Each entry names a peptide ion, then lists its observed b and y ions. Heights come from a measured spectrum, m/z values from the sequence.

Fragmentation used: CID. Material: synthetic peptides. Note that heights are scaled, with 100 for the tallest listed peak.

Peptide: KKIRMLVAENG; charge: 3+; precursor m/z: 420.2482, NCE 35
129.102|4% [b2^2+] 190.082|7% [y2] 257.197|2% [b2] 329.215|1% [b5^2+] 370.281|2% [b3]
385.757|8% [b6^2+] 390.162|8% [y4] 435.291|18% [b7^2+] 445.232|2% [y8^2+] 470.810|66% [b8^2+]
489.230|2% [y5] 535.331|100% [b9^2+] 565.821|11% [y10^2+] 592.353|43% [b10^2+] 602.314|1% [y6]
657.423|1% [b5] 733.355|1% [y7] 770.507|1% [b6] 869.575|1% [b7] 940.612|1% [b8]
1069.655|1% [b9]

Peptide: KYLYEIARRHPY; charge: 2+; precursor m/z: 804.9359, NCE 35
279.134|39% [y2] 292.166|3% [b2] 400.220|1% [y6^2+] 405.250|8% [b3] 416.193|18% [y3]
441.242|2% [b7^2+] 456.762|12% [y7^2+] 519.293|3% [b8^2+] 521.283|4% [y8^2+] 568.313|19% [b4]
572.294|39% [y4] 597.343|26% [b9^2+] 602.815|9% [y9^2+] 659.357|29% [y10^2+] 665.873|100% [b10^2+]
697.356|26% [b5] 714.399|39% [b11^2+] 728.395|6% [y5] 740.888|33% [y11^2+] 799.432|1% [y6]
810.440|7% [b6] 881.477|12% [b7] 912.516|45% [y7] 1037.578|30% [b8] 1041.559|5% [y8]
1193.679|58% [b9] 1204.622|5% [y9] 1317.706|5% [y10] 1330.738|2% [b10] 1480.770|1% [y11]

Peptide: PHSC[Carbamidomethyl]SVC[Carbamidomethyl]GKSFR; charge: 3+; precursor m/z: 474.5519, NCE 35
161.579|1% [b3^2+] 175.119|1% [y1] 205.113|1% [y3^2+] 235.119|31% [b2] 241.594|1% [b4^2+]
269.161|1% [y4^2+] 285.110|1% [b5^2+] 297.672|1% [y5^2+] 322.151|6% [b3] 322.187|6% [y2]
377.687|8% [y6^2+] 409.219|6% [y3] 427.221|1% [y7^2+] 470.737|1% [y8^2+] 482.182|1% [b4]
507.218|2% [b9^2+] 537.314|2% [y4] 550.734|9% [b10^2+] 550.752|9% [y9^2+] 569.214|4% [b5]
594.268|100% [y10^2+] 594.336|100% [y5] 662.798|14% [y11^2+] 668.282|11% [b6] 754.366|8% [y6]
828.313|1% [b7] 853.435|1% [y7] 885.334|1% [b8] 940.467|1% [y8] 1013.429|1% [b9]
1100.461|1% [b10] 1100.498|1% [y9] 1187.530|1% [y10]

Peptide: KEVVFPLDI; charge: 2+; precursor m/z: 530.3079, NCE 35
247.129|19% [y2] 258.145|1% [b2] 302.179|1% [b5^2+] 350.705|1% [b6^2+] 357.213|7% [b3]
360.213|2% [y3] 407.247|2% [b7^2+] 456.282|48% [b4] 457.266|100% [y4] 464.761|23% [b8^2+]
603.350|86% [b5] 604.334|70% [y5] 700.403|2% [b6] 703.403|4% [y6] 802.471|1% [y7]
813.487|35% [b7] 928.514|21% [b8] 931.513|1% [y8]